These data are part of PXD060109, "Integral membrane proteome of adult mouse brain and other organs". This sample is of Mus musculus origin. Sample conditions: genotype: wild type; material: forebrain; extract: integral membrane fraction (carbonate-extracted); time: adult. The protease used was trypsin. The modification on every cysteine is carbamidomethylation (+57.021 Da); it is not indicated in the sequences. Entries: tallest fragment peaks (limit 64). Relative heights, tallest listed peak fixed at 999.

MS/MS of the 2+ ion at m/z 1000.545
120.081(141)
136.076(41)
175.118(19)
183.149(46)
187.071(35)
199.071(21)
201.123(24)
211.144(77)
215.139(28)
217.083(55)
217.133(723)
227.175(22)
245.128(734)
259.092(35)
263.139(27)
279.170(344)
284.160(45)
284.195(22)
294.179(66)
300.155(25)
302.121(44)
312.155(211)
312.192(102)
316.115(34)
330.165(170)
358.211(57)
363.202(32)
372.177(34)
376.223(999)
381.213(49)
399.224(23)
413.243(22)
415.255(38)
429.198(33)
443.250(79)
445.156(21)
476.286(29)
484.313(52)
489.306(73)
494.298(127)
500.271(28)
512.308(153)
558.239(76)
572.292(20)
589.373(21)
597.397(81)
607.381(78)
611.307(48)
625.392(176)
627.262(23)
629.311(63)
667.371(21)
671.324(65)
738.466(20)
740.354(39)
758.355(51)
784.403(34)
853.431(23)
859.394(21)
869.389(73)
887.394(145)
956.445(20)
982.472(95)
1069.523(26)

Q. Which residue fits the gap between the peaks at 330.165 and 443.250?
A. The step is 113.085; leucine or isoleucine (L/I) has residue mass 113.084 and matches it.

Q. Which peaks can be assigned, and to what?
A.
279.17,y2
376.22,y3
489.31,y4
217.08,b2
330.17,b3
443.25,b4
500.27,b5
629.31,b6
758.36,b7
887.39,b8
358.21,y3-H2O
199.07,b2-H2O
312.16,b3-H2O
611.31,b6-H2O
869.39,b8-H2O
982.47,b9-H2O
415.26,a4
183.15,LP-CO internal
187.07,GE internal
201.12,SL internal
211.14,LP internal
215.14,TL internal
217.13,PF-CO internal
227.18,LL internal
245.13,PF internal
259.09,EE internal
284.20,LLG internal
294.18,PLT-H2O internal
300.16,LGE internal
312.19,PLT internal
316.12,GEE internal
372.18,EEL internal
399.22,PLTS internal
429.20,LGEE internal
445.16,GEEE internal
512.31,PLTSL internal
625.39,PLTSLL internal
120.08,immonium F

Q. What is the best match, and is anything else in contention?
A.
1. DTLLGEEELPLTSLLPFL - 99%

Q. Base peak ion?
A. The signal at m/z 376.223 corresponds to y3, namely the last 3 residues (PFL), charge 1+.

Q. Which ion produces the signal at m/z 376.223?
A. You are looking at y3 at m/z 376.223, which corresponds to the last 3 residues (PFL), charge 1+.

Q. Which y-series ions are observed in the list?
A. y2, y3 and y4.

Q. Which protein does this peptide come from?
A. C2 calcium-dependent domain-containing protein 4C (C2cd4c, Q5HZI2), residues 402 to 419.